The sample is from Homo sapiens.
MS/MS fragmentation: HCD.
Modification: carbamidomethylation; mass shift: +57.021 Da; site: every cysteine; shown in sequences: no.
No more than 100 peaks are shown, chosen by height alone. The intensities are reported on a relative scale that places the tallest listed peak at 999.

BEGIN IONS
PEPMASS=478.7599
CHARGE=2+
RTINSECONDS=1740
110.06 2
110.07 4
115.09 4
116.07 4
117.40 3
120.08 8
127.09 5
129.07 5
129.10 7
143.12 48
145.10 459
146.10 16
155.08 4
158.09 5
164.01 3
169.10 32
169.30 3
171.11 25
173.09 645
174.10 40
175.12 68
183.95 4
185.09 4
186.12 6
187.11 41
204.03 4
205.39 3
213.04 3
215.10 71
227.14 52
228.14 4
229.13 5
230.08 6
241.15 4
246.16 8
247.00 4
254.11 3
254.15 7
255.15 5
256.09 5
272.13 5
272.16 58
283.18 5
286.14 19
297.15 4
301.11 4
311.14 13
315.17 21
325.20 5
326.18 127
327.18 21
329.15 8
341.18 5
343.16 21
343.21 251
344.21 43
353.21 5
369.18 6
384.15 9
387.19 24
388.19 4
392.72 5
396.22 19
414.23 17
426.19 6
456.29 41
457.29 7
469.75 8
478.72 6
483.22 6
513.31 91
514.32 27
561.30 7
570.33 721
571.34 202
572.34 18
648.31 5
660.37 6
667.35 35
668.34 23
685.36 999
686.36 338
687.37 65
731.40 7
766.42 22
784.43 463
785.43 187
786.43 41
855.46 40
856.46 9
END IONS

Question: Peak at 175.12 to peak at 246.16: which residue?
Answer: Difference 71.04, in line with alanine (A) (residue mass 71.04).

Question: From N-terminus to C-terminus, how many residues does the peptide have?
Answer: The peptide is 10 residues long.

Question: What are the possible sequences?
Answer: TAVDGGIPAR
Est. probability: 99%

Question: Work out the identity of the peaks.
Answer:
- internal-AV-28, 143.12
- a2, 145.10
- a2+i, 146.10
- b2-18, 155.08
- y1-17, 158.09
- internal-PA, 169.10
- internal-AV, 171.11
- b2, 173.09
- b2+i, 174.10
- y1, 175.12
- internal-VD-28, 187.11
- internal-VD, 215.10
- y2-17, 229.13
- internal-DGG, 230.08
- y2, 246.16
- b3-18, 254.15
- b3, 272.16
- internal-AVD, 286.14
- y3-18, 325.20
- y3-17, 326.18
- y3-17+i, 327.18
- internal-VDGG, 329.15
- internal-AVDG, 343.16
- y3, 343.21
- y3+i, 344.21
- b4-18, 369.18
- b4, 387.19
- b4+i, 388.19
- y8^2, 392.72
- b5-18, 426.19
- y4, 456.29
- y4+i, 457.29
- prec-18^2, 469.75
- b6-18, 483.22
- y5, 513.31
- y5+i, 514.32
- y6, 570.33
- y6+i, 571.34
- y6+2i, 572.34
- y7-18, 667.35
- y7, 685.36
- y7+i, 686.36
- y7+2i, 687.37
- y8-18, 766.42
- y8, 784.43
- y8+i, 785.43
- y8+2i, 786.43
- y9, 855.46
- y9+i, 856.46

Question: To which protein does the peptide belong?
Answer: Protocadherin alpha-C2 (PCDHAC2, Q9Y5I4), residues 228 to 237.

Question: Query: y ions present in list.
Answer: y1, y2, y3, y4, y5, y6, y7, y8 and y9.